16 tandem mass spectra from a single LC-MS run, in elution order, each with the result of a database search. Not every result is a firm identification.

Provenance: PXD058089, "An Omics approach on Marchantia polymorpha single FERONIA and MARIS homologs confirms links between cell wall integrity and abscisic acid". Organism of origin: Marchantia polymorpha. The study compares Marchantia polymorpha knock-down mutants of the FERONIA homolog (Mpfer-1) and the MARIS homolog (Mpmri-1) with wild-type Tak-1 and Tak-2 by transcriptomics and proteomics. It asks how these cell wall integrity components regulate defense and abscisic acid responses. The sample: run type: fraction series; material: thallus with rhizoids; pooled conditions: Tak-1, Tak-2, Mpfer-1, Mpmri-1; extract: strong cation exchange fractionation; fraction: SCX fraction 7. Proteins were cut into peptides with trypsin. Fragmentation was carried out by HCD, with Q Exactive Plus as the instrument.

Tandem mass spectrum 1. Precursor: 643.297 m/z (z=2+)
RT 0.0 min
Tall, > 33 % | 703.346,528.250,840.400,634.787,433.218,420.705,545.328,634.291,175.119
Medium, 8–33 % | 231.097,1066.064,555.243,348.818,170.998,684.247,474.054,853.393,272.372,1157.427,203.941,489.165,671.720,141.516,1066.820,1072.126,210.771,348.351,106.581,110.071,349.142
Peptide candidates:
#1 TESQHGNVGGSGR (very likely)
Fragment ions: {"703.346": "y8", "528.250": "y11^2", "840.400": "y9", "634.787": "precursor-NH3^2", "433.218": "y5", "420.705": "y9^2", "634.291": "precursor-H2O^2", "175.119": "y1", "231.097": "b2", "110.071": "imm(H)"}

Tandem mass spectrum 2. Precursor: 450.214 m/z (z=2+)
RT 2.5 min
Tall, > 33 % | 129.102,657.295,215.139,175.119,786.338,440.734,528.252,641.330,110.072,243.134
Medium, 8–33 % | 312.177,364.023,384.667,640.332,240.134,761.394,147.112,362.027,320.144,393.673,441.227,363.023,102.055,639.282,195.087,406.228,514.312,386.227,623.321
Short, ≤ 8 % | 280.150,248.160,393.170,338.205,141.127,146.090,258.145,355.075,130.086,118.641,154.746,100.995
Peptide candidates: no confident match

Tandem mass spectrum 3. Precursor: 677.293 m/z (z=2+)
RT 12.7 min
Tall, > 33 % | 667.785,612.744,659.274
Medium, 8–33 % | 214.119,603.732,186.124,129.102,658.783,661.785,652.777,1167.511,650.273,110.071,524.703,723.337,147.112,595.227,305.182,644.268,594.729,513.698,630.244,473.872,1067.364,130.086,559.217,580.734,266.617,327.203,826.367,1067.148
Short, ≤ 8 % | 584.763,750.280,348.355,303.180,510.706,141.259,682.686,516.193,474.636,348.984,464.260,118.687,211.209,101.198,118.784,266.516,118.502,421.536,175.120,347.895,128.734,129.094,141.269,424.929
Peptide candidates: no reliable match

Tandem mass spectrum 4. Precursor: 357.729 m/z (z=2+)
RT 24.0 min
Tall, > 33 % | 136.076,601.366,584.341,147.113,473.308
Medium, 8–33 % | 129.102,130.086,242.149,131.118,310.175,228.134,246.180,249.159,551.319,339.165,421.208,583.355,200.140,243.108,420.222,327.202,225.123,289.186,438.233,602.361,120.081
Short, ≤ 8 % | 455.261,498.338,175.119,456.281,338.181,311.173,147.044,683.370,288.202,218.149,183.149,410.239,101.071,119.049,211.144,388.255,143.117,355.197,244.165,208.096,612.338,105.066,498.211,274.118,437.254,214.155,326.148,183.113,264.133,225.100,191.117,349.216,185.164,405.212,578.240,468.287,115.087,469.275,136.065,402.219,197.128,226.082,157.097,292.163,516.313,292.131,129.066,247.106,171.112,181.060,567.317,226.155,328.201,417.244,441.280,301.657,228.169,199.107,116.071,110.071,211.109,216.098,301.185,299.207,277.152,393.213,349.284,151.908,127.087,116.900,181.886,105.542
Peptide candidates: no confident match

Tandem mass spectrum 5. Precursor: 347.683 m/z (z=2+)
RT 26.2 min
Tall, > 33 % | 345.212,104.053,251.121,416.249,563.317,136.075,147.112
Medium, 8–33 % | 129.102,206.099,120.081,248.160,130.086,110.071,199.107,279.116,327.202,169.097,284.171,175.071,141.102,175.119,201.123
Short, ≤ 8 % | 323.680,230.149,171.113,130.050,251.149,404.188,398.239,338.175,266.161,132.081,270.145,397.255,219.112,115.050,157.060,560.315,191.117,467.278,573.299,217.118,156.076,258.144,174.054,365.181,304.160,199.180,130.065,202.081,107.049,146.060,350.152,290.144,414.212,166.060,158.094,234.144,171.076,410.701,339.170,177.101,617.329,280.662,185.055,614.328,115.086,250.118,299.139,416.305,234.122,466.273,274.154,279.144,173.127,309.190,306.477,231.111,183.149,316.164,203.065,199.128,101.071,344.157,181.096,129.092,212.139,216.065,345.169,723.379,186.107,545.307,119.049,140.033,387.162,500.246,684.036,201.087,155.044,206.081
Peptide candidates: no peptide assigned

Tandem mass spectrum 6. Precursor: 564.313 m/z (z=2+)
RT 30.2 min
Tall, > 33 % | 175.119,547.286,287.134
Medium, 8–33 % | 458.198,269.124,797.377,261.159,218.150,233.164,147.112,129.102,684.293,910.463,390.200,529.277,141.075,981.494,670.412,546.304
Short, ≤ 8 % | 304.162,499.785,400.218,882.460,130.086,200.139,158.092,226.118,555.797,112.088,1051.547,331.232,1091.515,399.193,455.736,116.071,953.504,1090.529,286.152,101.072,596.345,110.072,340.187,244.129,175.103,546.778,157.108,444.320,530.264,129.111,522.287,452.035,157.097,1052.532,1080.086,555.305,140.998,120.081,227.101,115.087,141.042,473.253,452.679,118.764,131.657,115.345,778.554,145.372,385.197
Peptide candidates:
#1 EFM(ox)LFILAK (long shot)
Fragment ions: {"797.377": "b6", "218.150": "y2", "147.112": "y1", "129.102": "y1-H2O", "684.293": "b5", "910.463": "b7", "981.494": "b8", "499.785": "y8^2", "130.086": "y1-NH3", "200.139": "y2-H2O", "555.797": "precursor-NH3^2", "331.232": "y3", "953.504": "a8", "444.320": "y4", "555.305": "precursor-H2O^2", "120.081": "imm(F)"}

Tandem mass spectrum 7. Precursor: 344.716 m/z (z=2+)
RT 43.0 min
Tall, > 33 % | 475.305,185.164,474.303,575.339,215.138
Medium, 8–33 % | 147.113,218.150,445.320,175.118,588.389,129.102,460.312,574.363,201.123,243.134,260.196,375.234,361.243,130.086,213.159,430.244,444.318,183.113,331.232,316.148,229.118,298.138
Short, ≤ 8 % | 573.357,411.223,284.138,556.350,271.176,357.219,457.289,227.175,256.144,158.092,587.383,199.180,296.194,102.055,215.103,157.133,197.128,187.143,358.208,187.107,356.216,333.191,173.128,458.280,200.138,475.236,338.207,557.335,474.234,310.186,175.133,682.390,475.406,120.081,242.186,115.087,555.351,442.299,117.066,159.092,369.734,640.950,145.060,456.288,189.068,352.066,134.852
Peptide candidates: none found

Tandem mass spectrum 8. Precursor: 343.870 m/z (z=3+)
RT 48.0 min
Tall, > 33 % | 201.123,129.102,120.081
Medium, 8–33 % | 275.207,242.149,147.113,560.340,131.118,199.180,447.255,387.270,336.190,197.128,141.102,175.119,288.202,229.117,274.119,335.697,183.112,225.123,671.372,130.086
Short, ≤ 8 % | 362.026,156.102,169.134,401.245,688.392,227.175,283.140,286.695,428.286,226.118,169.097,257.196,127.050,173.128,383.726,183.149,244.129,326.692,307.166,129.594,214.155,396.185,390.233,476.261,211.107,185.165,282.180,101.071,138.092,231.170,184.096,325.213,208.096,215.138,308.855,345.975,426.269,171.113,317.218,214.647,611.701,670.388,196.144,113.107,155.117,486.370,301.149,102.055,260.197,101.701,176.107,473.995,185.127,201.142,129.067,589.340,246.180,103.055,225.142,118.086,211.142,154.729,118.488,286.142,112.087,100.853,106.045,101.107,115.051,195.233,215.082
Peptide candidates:
#1 DLLQIGDKK (near certain)
Fragment ions: {"201.123": "a2", "129.102": "y1-H2O", "275.207": "y2", "147.113": "y1", "560.340": "y5", "447.255": "y4", "336.190": "y6-NH3^2", "229.117": "b2", "335.697": "y6-H2O^2", "671.372": "y6-NH3", "130.086": "y1-NH3", "401.245": "y7^2", "688.392": "y6", "257.196": "y2-H2O", "129.594": "y2-NH3^2", "390.233": "y3", "211.107": "b2-H2O", "101.071": "imm(Q)", "670.388": "y6-H2O", "301.149": "int GDK", "286.142": "int IGD", "101.107": "imm(K)"}

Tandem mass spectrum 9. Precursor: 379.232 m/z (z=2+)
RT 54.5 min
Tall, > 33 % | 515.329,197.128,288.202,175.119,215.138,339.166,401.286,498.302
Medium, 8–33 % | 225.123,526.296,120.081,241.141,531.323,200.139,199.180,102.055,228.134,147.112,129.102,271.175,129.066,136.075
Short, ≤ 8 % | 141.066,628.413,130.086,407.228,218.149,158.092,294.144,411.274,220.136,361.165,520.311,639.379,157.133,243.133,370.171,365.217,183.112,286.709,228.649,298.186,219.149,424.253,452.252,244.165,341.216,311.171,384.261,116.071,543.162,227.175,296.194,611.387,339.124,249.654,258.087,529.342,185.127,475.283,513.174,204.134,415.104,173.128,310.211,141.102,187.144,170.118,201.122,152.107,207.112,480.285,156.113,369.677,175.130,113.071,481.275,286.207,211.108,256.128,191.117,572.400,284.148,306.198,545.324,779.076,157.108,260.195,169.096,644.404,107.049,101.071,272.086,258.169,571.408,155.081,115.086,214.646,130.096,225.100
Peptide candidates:
#1 EIGGILR (likely)
Fragment ions: {"515.329": "y5", "288.202": "y2", "175.119": "y1", "215.138": "a2", "339.166": "b4-H2O", "401.286": "y3", "498.302": "y5-NH3", "225.123": "b2-H2O", "199.180": "int IL-CO", "102.055": "a1", "228.134": "int IGG", "271.175": "y2-NH3", "628.413": "y6", "158.092": "y1-NH3", "243.133": "b2", "452.252": "b5-H2O", "341.216": "int IGGI", "384.261": "y3-NH3", "227.175": "int IL", "611.387": "y6-NH3", "249.654": "y5-NH3^2", "306.198": "y6-NH3^2", "157.108": "y1-H2O", "258.169": "y5^2"}

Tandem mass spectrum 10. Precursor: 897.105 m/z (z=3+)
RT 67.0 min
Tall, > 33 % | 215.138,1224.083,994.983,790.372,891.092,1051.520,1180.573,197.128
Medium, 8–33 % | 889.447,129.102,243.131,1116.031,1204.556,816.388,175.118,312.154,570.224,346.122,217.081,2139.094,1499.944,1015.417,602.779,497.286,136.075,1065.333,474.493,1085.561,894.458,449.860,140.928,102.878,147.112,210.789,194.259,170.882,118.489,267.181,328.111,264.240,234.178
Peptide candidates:
#1 EISEELSNGDKLGIADEVNSGNDRK (very likely)
Fragment ions: {"215.138": "a2", "1224.083": "y23^2", "994.983": "y19^2", "790.372": "y7", "891.092": "precursor-H2O^3", "1051.520": "y20^2", "1180.573": "y22^2", "889.447": "y8", "129.102": "y1-H2O", "243.131": "b2", "1116.031": "y21^2", "1204.556": "y11", "816.388": "y23^3", "312.154": "b3-H2O", "346.122": "int SEE", "217.081": "int SE", "602.779": "y11^2", "894.458": "y17^2", "147.112": "y1", "328.111": "int SEE-H2O"}

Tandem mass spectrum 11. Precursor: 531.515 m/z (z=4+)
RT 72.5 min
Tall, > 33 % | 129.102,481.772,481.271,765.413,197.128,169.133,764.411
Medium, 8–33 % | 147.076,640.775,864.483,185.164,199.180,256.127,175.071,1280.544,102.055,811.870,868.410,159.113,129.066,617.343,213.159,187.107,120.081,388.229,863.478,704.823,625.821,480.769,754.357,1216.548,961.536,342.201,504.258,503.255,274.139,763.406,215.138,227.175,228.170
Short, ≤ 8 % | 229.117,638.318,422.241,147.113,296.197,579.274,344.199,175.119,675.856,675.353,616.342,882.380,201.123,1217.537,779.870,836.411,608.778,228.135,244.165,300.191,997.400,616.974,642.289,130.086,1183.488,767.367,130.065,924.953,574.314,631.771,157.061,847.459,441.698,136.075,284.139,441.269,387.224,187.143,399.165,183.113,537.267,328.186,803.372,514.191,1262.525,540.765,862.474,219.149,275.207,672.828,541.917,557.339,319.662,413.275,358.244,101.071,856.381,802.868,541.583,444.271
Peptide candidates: not identified

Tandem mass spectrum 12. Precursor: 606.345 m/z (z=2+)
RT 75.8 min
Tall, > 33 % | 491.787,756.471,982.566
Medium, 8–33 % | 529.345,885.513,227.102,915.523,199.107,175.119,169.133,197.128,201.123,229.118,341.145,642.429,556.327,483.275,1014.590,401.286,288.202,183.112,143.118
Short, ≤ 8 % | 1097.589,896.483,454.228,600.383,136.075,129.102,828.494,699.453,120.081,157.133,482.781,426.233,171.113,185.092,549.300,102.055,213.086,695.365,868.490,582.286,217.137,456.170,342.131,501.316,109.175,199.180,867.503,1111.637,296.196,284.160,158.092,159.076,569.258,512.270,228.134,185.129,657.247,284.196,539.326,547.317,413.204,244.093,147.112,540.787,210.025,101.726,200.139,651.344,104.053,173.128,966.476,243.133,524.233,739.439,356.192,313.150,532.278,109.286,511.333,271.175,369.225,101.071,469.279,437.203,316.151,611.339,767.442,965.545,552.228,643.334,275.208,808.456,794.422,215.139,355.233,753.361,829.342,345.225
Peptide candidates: unknown
Some peaks fit a peptide that may have been co-isolated: VPVSEVVNVIR (2+), giving y1 175.119, b2 197.128, y2 288.202, b3 296.196, y4 501.316, b5 512.270, y5 600.383, b6 611.339, y6 699.453, y7 828.494, y8 915.523, y9 1014.590

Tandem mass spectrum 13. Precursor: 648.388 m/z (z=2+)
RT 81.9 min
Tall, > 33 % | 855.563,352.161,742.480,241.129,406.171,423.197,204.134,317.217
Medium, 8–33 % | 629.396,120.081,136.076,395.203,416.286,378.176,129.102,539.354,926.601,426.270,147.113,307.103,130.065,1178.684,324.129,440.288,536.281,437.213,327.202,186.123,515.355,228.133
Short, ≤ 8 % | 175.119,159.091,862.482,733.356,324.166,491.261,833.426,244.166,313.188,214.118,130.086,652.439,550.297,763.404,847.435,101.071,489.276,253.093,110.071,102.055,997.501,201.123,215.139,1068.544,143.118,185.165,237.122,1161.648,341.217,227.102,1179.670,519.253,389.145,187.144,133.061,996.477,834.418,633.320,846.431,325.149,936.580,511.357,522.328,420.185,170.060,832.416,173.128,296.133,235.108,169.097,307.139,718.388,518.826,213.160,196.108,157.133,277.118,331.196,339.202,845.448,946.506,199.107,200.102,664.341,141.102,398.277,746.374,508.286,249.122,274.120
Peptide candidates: no peptide assigned

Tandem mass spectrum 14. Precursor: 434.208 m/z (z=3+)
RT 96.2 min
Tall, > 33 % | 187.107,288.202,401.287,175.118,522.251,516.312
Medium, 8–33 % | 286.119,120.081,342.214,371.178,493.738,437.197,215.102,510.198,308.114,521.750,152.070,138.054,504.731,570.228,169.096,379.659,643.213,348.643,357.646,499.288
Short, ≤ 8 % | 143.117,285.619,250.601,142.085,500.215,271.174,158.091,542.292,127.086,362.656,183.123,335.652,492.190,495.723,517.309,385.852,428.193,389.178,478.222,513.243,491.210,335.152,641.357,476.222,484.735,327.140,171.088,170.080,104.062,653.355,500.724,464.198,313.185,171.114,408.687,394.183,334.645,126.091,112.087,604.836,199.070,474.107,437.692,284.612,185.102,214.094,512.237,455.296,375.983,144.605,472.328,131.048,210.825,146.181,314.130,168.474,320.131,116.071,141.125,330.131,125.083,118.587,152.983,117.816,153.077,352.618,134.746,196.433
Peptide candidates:
#1 WQPEEDDLLR (long shot)
Fragment ions: {"288.202": "y2", "401.287": "y3", "175.118": "y1", "516.312": "y4", "493.738": "y8^2", "499.288": "y4-NH3", "271.174": "y2-NH3", "158.091": "y1-NH3", "484.735": "y8-H2O^2", "394.183": "b3-H2O", "112.087": "imm(R-NH3)", "144.605": "y2^2"}

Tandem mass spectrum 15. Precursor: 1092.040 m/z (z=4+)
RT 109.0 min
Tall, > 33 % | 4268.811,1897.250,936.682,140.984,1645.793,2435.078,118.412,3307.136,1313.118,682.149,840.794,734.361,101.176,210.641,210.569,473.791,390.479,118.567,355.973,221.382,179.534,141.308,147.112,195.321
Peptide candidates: unassigned

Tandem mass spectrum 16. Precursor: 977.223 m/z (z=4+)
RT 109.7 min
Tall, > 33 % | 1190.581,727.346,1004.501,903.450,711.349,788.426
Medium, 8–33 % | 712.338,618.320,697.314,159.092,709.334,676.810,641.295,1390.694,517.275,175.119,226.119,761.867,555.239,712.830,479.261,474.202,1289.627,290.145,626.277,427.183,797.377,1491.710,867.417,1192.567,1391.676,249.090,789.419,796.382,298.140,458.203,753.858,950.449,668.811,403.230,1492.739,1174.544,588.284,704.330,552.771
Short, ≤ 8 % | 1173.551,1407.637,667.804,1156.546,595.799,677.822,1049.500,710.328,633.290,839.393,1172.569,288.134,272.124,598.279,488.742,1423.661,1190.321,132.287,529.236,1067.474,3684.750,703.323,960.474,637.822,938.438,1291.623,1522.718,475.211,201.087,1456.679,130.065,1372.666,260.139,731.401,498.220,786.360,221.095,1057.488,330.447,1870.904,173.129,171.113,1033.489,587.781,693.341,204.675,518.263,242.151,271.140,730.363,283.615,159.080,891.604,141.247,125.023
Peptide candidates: unidentified